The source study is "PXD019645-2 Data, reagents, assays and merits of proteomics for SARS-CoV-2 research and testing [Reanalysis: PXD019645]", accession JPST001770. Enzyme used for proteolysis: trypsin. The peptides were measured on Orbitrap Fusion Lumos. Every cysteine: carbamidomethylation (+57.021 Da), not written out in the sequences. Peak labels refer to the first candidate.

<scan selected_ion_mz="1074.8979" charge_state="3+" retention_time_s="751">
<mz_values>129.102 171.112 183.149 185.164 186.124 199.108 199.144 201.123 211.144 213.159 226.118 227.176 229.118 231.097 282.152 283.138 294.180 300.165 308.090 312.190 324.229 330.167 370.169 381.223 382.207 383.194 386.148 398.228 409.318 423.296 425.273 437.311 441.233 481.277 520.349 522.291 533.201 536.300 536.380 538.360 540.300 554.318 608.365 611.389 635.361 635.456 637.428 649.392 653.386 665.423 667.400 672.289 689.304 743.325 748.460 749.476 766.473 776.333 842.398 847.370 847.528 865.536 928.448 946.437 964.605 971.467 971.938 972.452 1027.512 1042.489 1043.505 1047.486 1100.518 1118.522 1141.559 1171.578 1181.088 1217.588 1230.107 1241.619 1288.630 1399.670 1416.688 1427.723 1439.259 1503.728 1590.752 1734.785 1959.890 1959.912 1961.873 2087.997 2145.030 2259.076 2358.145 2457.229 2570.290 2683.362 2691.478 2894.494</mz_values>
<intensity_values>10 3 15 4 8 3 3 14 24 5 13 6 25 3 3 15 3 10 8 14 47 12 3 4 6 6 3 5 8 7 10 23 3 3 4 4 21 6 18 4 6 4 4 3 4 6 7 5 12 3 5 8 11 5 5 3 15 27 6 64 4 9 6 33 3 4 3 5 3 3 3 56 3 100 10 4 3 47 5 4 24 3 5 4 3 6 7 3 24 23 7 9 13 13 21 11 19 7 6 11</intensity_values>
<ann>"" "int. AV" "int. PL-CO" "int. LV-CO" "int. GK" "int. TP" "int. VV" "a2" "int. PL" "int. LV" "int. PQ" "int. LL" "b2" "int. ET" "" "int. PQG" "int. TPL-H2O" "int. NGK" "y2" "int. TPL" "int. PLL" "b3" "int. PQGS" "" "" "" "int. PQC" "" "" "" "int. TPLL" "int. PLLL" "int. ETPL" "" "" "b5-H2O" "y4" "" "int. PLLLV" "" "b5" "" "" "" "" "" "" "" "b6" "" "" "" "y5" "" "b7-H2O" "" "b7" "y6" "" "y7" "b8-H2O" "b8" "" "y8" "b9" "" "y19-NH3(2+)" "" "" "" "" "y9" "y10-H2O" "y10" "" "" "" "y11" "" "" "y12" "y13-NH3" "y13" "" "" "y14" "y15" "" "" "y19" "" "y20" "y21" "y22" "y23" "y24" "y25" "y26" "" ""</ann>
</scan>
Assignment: VETPLLLVVNGKPQGSSSQAVATVASRPQCE
Est. probability: 99%
Calculated monoisotopic mass: 3221.6714 Da; Bond coverage: 23 of 30; Neutral mass: 3221.672 Da